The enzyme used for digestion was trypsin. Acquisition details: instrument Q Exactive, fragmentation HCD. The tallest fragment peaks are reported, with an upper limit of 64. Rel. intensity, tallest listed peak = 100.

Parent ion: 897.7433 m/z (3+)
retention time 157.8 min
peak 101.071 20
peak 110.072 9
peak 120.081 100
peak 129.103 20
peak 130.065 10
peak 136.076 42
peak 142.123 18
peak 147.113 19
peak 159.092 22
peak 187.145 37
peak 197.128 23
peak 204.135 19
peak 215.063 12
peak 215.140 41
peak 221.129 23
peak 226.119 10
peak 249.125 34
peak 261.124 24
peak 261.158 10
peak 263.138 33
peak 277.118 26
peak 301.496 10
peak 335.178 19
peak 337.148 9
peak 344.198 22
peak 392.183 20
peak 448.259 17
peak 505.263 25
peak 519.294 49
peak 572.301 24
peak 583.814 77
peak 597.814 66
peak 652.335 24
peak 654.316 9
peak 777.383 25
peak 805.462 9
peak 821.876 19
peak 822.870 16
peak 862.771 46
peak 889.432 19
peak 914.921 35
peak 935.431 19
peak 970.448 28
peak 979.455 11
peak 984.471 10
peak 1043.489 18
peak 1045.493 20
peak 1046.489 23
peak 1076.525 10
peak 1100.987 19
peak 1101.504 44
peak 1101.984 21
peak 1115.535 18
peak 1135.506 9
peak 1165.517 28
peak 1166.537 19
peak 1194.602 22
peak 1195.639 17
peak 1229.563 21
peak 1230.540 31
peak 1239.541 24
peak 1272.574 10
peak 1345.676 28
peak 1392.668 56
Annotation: 147.113 [y1] | 204.135 [y2] | 335.178 [y3] | 448.259 [y4] | 984.471 [y8] | 1115.535 [y9] | 1229.563 [y10] | 821.876 [y14²⁺] | 914.921 [y16²⁺] | 1043.489 [y18²⁺] | 1100.987 [y19²⁺] | 1165.517 [y20²⁺] | 215.140 [b2] | 129.103 [y1-H2O] | 970.448 [y17-NH3²⁺] | 1230.540 [y21-NH3²⁺] | 197.128 [b2-H2O] | 344.198 [b3-H2O] | 187.145 [a2] | 101.071 [Q immonium] | 110.072 [H immonium] | 120.081 [F immonium]
Top hit: ITFEDEQSVDQAVNMHFHDIMGK [almost certain]
Elemental formula: C116H175N31O39S2; Mass error: -0.9 ppm; Share of listed intensity explained: 36%; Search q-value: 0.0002